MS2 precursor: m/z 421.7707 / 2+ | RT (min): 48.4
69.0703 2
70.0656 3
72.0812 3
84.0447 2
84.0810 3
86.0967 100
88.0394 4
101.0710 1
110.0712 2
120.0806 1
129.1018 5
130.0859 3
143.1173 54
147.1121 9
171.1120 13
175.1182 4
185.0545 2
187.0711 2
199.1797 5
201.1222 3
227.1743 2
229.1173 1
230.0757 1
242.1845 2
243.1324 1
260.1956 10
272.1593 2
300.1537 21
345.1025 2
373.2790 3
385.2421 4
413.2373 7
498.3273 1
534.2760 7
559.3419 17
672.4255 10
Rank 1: GLIGEIIK
Chance of being right: 0.99
Formula: C39H71N9O11
Precursor mass error: -0.5 ppm
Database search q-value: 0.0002
Protein match: Nucleoside diphosphate kinase (NDK2, B7G2S9)
Position in protein: 16-23
Protein's organism: Phaeodactylum tricornutum
Neutral mass: 841.527 Da
Residues whose order the peaks leave open: G1-L2, G4-E5
Fragment matches: 84.0447 is Imm-E-H2O, 84.0810 is Imm-K-NH3, 86.0967 is Imm-L/I, 129.1018 is y1-H2O, 130.0859 is y1-NH3, 143.1173 is a2, 147.1121 is y1, 171.1120 is b2, 187.0711 is internal-GE, 199.1797 is internal-LI-CO, 227.1743 is internal-LI, 242.1845 is y2-H2O, 243.1324 is internal-EI, 260.1956 is y2, 300.1537 is internal-IGE, 373.2790 is y3, 413.2373 is internal-LIGE, 559.3419 is y5, 672.4255 is y6

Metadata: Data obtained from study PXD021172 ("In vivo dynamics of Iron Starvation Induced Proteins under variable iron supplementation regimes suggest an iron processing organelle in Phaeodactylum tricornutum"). Organism of origin: Phaeodactylum tricornutum. Conditions of this sample: material: cells. The peptides come from proteins digested with trypsin. The experiment used Q Exactive Plus as its mass spectrometer.